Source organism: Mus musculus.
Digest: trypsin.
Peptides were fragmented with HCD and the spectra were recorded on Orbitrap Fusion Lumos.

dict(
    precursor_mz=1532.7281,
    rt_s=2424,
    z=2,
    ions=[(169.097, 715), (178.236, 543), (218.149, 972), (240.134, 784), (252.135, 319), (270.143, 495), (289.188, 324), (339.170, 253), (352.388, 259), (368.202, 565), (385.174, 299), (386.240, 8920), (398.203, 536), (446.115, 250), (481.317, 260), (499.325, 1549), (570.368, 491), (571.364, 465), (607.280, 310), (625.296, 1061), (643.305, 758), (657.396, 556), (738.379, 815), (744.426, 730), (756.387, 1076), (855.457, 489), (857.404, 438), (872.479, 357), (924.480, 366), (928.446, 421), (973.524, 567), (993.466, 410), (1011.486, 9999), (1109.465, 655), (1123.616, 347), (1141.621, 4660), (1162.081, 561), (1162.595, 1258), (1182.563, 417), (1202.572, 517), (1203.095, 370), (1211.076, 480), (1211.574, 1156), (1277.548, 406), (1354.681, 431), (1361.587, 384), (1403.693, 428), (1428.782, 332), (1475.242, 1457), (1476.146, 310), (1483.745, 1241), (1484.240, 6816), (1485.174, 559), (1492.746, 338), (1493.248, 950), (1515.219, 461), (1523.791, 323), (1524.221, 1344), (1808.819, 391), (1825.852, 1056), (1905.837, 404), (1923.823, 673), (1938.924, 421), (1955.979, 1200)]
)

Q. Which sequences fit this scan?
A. SATPATDGRAT(ph)PATEESTVPATQSSALPAAK, probability 0.98

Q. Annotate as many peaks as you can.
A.
internal-PA	169.097
y2	218.149
internal-PAA	240.134
internal-ATP-H2O	252.135
internal-ATP	270.143
y3	289.188
b4-H2O	339.170
internal-PATD	385.174
y4	386.240
internal-PATQ	398.203
y5	499.325
y6	570.368
y7	657.396
y8	744.426
y9-NH3	855.457
b9	857.404
y9	872.479
b10	928.446
y10	973.524
b11-H3PO4	1011.486
b11	1109.465
y12-H2O	1123.616
y12	1141.621
y24-H3PO4^2	1162.081
y23^2	1182.563
y24-NH3^2	1202.572
y24^2	1211.076
y24^2 iso1	1211.574
b13	1277.548
b14-NH3	1361.587
y15	1428.782
precursor-H3PO4^2	1483.745
precursor-NH3^2	1524.221
b19-H3PO4	1825.852
b19-H2O	1905.837
b19	1923.823
y20	1955.979

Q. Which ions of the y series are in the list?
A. y2, y3, y4, y5, y6, y7, y8, y9, y10, y12, y15, y20, y23 and y24.

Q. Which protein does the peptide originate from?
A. CaM kinase-like vesicle-associated protein (Camkv, Q3UHL1), residues 436 to 466.

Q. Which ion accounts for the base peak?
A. The ion b11-H3PO4 accounts for m/z 1011.486: the first 11 residues (SATPATDGRAT), charge 1+ after loss of phosphoric acid.

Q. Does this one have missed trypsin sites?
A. After R9; 1 in total.